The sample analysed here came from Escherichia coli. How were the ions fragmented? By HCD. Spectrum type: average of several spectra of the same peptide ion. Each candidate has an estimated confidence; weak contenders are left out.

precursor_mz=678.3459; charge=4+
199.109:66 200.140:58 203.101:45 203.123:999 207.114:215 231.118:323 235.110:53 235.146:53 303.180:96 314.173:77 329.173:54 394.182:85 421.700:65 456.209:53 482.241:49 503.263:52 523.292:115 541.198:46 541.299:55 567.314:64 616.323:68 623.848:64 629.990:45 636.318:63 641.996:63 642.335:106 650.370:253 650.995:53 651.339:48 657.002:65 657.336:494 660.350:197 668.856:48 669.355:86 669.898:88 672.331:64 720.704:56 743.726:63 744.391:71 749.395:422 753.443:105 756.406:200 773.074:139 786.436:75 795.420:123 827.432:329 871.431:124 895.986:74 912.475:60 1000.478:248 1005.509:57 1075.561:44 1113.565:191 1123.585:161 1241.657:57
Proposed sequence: MVYAPTQEHGKQVKIEDVPQEQR
Certainty: almost certain, 99%
Modifications: none
Theoretical neutral mass: 2709.3544 Da
Bonds covered: 11 of 22
From protein: Phosphoenolpyruvate synthase (ppsA, P23538)
Location: 267-289
Peak annotations:
199.109: PT internal
203.123: a2
207.114: YA-28 internal
231.118: b2
235.110: YA internal
303.180: y2
329.173: y5^2+
394.182: b3
456.209: PTQE internal
657.336: y5
749.395: y19^3+
756.406: y6
773.074: y20^3+
871.431: y7
895.986: y15^2+
1000.478: y8
1113.565: y9
1123.585: y19^2+
1241.657: y10